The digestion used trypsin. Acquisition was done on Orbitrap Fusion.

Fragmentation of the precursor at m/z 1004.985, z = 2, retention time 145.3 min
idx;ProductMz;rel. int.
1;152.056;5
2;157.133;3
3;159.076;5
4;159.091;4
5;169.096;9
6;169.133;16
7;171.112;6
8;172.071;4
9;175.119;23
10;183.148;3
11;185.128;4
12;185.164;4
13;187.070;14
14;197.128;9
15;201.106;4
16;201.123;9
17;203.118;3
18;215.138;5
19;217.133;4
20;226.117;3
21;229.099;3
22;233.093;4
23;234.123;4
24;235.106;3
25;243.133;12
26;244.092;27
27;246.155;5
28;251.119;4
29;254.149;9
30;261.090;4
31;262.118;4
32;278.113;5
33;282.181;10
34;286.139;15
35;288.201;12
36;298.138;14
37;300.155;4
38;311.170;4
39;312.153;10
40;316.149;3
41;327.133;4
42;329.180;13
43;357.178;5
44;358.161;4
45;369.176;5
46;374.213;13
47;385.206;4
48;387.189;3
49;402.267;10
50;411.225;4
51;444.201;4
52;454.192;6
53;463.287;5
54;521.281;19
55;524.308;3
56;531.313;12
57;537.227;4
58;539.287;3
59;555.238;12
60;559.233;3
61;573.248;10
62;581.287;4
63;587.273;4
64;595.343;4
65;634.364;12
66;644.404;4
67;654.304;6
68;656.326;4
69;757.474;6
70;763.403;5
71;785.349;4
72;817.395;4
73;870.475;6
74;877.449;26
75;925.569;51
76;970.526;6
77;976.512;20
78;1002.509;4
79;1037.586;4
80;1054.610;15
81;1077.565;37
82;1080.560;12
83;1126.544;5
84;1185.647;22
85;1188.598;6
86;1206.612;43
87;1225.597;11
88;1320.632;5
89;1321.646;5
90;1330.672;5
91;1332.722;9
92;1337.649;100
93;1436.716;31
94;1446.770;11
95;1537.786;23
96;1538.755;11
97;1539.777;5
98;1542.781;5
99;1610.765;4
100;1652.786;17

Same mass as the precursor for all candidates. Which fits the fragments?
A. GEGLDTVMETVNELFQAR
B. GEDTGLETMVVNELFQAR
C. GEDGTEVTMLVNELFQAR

Selected: A, GEGLDTVMETVNELFQAR. In terms of matched b and y ions, the counts are 18 for A, 12 for B and 9 for C.

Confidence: 0.99
Interpreted peaks:
1337.649  y11
1206.612  y10
1077.565  y9
1436.716  y12
244.092  b3
877.449  y7
175.119  y1
976.512  y8
521.281  y4
1652.786  y14
286.139  internal GLD
187.070  b2
298.138  internal DTV-H2O
329.180  a4
374.213  y3
634.364  y5
243.133  internal EL
555.238  b6-H2O
573.248  b6
201.123  internal TV
654.304  b7-H2O
171.112  internal GL
454.192  b5-H2O
1188.598  y10-H2O
357.178  b4
763.403  y6
215.138  internal EL-CO
1321.646  y11-NH3 isotope
159.076  a2
1320.632  y11-NH3
246.155  y2
261.090  internal ME
785.349  b8-H2O
233.093  internal ME-CO
300.155  internal EGL
539.287  y9++
316.149  internal DTV